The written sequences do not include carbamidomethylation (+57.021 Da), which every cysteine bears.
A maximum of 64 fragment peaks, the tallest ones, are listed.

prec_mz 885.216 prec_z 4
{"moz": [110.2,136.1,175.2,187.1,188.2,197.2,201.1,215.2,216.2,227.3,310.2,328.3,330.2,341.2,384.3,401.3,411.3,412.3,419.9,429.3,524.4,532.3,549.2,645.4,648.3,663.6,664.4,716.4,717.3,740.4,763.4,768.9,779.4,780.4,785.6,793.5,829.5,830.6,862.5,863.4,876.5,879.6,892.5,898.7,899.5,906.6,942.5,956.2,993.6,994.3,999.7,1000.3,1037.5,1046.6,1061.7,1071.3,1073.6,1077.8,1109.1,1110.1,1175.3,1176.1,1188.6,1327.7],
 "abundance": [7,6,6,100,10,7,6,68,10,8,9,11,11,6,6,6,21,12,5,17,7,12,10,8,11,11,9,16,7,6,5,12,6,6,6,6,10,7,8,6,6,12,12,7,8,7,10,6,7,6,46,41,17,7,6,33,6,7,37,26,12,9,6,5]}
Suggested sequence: TLITLPENAHVMPPLVIEDEHDMLLAITQAGR
Confidence in the match: very strong, 99%
Monoisotopic mass: 3536.8371 Da
Share of listed intensity explained: 56%
Backbone bonds with an ion: 16 of 31
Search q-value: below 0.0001
Observed mass: 3536.835 Da
Stretches of unproven order: T1-L2, P6-V11, M12-L15, I17-E18, D19-E20, D22-M23, T28-G31
Peak identities: [(175.2, "y1"), (532.3, "y5"), (645.4, "y6"), (716.4, "y7"), (829.5, "y8"), (942.5, "y9"), (1188.6, "y11"), (663.6, "y12++"), (785.6, "y14++"), (906.6, "y16++"), (956.2, "y17++"), (1175.3, "y21++"), (999.7, "y27+++"), (1037.5, "y28+++"), (1071.3, "y29+++"), (215.2, "b2"), (328.3, "b3"), (429.3, "b4"), (1176.1, "b21++"), (310.2, "b3-H2O"), (411.3, "b4-H2O"), (524.4, "b5-H2O"), (187.1, "a2"), (401.3, "a4"), (110.2, "imm(H)"), (717.3, "y7 iso1"), (830.6, "y8 iso1")]

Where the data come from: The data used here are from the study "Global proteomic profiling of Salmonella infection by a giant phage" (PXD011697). Experimental condition: organism: Salmonella enterica serovar Typhimurium; material: cells; medium: M9CA medium with glucose. Cleavage enzyme: trypsin. Spectra from Orbitrap Fusion Lumos. Fragment m/z values are accurate only to about 0.5.